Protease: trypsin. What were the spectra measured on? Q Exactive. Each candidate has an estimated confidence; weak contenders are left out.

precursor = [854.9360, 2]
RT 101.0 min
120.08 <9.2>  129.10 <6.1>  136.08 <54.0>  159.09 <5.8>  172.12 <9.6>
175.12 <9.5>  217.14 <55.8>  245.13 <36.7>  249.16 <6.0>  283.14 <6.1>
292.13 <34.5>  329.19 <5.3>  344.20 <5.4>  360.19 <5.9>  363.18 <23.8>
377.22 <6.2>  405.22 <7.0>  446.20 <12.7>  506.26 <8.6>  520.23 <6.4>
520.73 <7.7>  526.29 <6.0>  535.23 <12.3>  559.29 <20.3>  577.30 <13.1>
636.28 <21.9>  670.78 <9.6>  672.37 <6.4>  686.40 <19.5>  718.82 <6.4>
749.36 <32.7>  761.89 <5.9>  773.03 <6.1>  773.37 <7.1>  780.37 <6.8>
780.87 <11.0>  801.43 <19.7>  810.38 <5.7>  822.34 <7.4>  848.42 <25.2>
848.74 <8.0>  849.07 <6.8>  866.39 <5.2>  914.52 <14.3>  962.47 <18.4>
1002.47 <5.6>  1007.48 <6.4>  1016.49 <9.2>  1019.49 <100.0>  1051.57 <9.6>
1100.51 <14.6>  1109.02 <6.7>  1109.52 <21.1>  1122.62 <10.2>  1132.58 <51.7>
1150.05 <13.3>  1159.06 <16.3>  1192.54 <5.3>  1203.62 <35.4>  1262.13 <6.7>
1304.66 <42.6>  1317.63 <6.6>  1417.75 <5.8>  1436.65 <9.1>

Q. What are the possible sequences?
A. GAYLTALGNVLTGDMGR
Estimated confidence: 99%
Lower-ranked matches: none found

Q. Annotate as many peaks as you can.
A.
1019.49 y10
136.08 immonium Y
1132.58 y11
1304.66 y13
1203.62 y12
292.13 b3
749.36 y7
363.18 y3
636.28 y6
559.29 b6-H2O
962.47 y9
577.30 b6
535.23 y5
175.12 y1
506.26 b5
405.22 b4
672.37 b7-H2O
377.22 a4
1417.75 y14
1002.47 y10-NH3

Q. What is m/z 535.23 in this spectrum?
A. The signal at m/z 535.23 corresponds to y5, namely the last 5 residues (GDMGR), charge 1+.

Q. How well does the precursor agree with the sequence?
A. Theoretical m/z = 854.9380, thus error = -2.3 ppm.